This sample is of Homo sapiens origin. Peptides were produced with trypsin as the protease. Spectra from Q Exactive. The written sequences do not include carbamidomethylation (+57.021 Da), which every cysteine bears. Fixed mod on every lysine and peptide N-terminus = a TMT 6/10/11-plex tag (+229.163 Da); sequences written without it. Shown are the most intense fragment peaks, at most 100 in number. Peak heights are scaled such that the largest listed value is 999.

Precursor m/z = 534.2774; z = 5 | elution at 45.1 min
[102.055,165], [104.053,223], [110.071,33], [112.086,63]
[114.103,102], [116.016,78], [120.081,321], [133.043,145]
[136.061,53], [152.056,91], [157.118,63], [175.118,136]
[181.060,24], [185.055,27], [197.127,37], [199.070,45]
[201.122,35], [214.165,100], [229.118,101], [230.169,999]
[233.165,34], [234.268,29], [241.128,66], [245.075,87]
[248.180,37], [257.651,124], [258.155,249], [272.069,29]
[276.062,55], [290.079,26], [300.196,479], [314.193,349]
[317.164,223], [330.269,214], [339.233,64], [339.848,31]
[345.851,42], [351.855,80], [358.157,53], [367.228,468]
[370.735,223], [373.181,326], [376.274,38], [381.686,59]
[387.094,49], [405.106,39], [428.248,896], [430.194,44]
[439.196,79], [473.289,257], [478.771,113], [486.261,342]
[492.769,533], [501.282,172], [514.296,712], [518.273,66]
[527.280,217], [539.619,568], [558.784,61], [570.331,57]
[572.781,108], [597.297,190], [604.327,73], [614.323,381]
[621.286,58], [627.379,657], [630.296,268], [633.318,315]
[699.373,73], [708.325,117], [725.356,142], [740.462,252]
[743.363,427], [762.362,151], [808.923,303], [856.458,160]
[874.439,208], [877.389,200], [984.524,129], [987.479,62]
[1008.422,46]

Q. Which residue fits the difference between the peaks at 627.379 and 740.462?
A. The difference is 113.083, which corresponds to leucine or isoleucine (L/I), residue mass 113.084.

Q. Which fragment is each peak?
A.
* 102.055 = imm(E)
* 104.053 = imm(M)
* 110.071 = imm(H)
* 112.086 = imm(R-NH3)
* 120.081 = imm(F)
* 133.043 = imm(C(cam))
* 175.118 = y1
* 201.122 = int. LD-CO
* 229.118 = int. LD
* 230.169 = tag ion
* 245.075 = int. DE
* 257.651 = b2²⁺
* 258.155 = y2-CH4SO
* 272.069 = int. EC-H2O
* 276.062 = int. CD
* 290.079 = int. EC
* 314.193 = b3²⁺
* 339.233 = a1
* 358.157 = int. LDE
* 367.228 = b1
* 370.735 = b4²⁺
* 373.181 = y3-CH4SO
* 387.094 = int. DEC-H2O
* 405.106 = int. DEC
* 428.248 = b5²⁺
* 473.289 = int. DK
* 486.261 = y4-CH4SO
* 492.769 = b6²⁺
* 514.296 = b2
* 539.619 = b9³⁺
* 572.781 = b7²⁺
* 604.327 = int. DKM
* 614.323 = y5-CH4SO
* 621.286 = b8-H2O²⁺
* 627.379 = b3
* 630.296 = b8²⁺
* 633.318 = int. CDK
* 740.462 = b4
* 743.363 = y6-CH4SO
* 762.362 = int. ECDK
* 808.923 = b9²⁺
* 874.439 = b10²⁺
* 984.524 = b6

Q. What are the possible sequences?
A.
  HFILDECDKMLEQLDM[Oxidation]R [strong]
  HFILDECDKM[Oxidation]LEQLDMR [very weak]

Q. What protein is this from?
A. Spliceosome RNA helicase DDX39B (DDX39B, Q13838), residues 192 to 208.

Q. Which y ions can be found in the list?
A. y1.